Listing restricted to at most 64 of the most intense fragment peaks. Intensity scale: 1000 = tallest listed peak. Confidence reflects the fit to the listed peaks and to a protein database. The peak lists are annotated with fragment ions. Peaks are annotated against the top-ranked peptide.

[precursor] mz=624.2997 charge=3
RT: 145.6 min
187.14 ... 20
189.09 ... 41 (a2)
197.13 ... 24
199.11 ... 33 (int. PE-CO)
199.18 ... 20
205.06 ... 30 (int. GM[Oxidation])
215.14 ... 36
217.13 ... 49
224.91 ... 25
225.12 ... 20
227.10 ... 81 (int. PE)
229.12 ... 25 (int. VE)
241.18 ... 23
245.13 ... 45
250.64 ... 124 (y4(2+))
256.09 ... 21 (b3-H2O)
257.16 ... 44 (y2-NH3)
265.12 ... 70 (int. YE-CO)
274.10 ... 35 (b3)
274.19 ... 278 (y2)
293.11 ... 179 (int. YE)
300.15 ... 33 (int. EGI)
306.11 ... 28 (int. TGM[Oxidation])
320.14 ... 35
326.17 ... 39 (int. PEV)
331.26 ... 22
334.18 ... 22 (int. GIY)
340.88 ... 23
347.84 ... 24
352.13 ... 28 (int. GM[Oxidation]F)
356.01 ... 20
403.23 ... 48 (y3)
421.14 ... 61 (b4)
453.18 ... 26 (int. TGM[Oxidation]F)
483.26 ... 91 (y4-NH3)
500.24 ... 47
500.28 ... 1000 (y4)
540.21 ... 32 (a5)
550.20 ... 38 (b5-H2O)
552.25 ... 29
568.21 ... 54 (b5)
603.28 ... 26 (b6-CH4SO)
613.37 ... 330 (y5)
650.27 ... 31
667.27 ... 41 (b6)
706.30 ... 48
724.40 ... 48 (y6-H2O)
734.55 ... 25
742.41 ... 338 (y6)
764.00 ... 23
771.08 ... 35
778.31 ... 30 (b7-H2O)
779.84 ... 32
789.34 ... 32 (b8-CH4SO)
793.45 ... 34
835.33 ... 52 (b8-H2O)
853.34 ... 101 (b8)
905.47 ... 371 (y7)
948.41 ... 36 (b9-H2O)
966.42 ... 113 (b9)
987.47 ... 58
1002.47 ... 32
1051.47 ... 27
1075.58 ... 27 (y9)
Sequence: DTGM[Oxidation]FVEGIYEIPEVR
Confidence: 0.99
PTMs: oxidation on M4
Theoretical neutral mass: 1869.8819 Da
Explained intensity: 83%
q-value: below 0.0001
Measured neutral mass: 1869.877 Da
Stretches of unproven order: D1-G3, V15-R16

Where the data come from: The sample was taken from Chlorobaculum tepidum TLS. Recorded for this sample: material: whole cell lysate; time: 40 hours post incubation. Digest: trypsin. Fragmentation method: HCD.